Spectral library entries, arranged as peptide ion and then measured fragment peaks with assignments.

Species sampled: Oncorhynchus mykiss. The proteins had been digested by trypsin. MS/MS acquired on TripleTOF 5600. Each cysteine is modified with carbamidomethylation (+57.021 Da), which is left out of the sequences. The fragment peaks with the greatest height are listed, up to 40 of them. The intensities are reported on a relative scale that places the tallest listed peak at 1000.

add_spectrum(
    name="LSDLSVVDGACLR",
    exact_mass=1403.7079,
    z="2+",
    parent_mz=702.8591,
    peaks=[(201.123,71,"b2+"),(274.122,36,"internal-CL"),(282.182,62),(288.204,35,"y2+"),(298.144,326,"b3-H2O+"),(299.140,35),(316.152,428,"b3+"),(358.158,42),(370.193,44),(371.170,42),(385.175,161),(401.244,81),(403.188,45),(429.224,36),(448.232,44,"y3+"),(466.231,75),(474.257,45),(484.241,108),(516.272,63,"b5+"),(565.253,46),(576.286,426,"y5+"),(583.314,45),(597.335,45,"b6-H2O+"),(601.315,45),(674.321,44),(691.316,575,"y6+"),(773.363,45,"y7-NH3+"),(790.382,1000,"y7+"),(791.372,152),(813.371,80),(820.415,45),(889.451,479,"y8+"),(958.471,72,"y9-H2O+"),(976.486,768,"y9+"),(1089.563,93,"y10+"),(1089.626,38),(1204.578,99,"y11+"),(1204.641,48),(1205.609,62),(1291.608,99,"y12+")]
)
Certainty: 99%

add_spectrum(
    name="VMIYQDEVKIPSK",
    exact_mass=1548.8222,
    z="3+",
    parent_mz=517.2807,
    peaks=[(203.122,761,"a2+"),(217.136,113,"internal-MI-CO"),(231.117,501,"b2+"),(234.142,142,"y2+"),(245.133,110,"internal-MI"),(249.157,214),(275.098,110),(331.199,1000,"y3+"),(344.199,141,"b3+"),(375.200,114),(407.168,180),(444.288,214,"y4+"),(490.227,284),(522.308,112),(567.309,112),(572.378,214,"y5+"),(581.274,128),(585.321,341),(591.276,571),(604.319,104),(604.831,113),(646.334,114),(660.357,284,"y11++"),(671.450,167,"y6+"),(713.377,142),(726.382,283),(726.895,129),(777.356,471),(793.406,141),(876.446,218),(892.376,632),(915.513,369,"y8+"),(990.542,177),(1016.526,101),(1026.537,113,"y9-NH3+"),(1026.574,106),(1043.560,141,"y9+"),(1044.580,272),(1206.617,342,"y10+"),(1320.717,942)]
)
Certainty: 99%

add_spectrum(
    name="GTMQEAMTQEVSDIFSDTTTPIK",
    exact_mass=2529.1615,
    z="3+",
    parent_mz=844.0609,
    peaks=[(226.122,130),(258.111,214,"internal-QE"),(260.200,173,"y2+"),(282.179,130),(302.125,171),(329.135,173),(332.115,130),(333.189,130),(339.251,130),(340.154,173),(357.253,649,"y3+"),(386.208,171),(445.196,130),(456.226,171),(458.221,130),(458.305,218,"y4+"),(460.195,171),(470.190,130),(516.225,130),(519.219,130),(540.279,130),(603.232,130),(618.256,299,"b6+"),(657.316,173),(660.385,346,"y6+"),(672.271,171),(720.349,130),(749.285,165,"b7+"),(774.395,173),(775.412,344,"y7+"),(801.301,130),(862.437,494,"y8+"),(863.455,301),(889.450,479),(1009.526,1000,"y9+"),(1010.516,344),(1096.570,173),(1122.573,216),(1237.639,344,"y11+"),(1324.641,259,"y12+")]
)
Certainty: 99%

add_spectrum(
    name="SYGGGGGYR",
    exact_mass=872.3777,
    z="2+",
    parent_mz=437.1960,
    peaks=[(223.109,448,"a2+"),(251.109,85),(290.114,11,"b3-H2O+"),(308.129,40,"b3+"),(312.140,11),(344.651,11),(347.150,11),(348.130,12),(365.150,11,"b4+"),(382.836,28),(389.210,17),(393.678,17,"y8++"),(400.839,57),(428.192,22,"parent-H2O++"),(452.227,17,"y4+"),(462.241,12),(509.241,25,"y5+"),(566.275,68,"y6+"),(606.288,17),(622.221,12),(623.290,1000,"y7+"),(639.316,19),(649.338,11),(658.282,11),(689.381,12),(742.352,14),(760.388,17)]
)
Certainty: 99%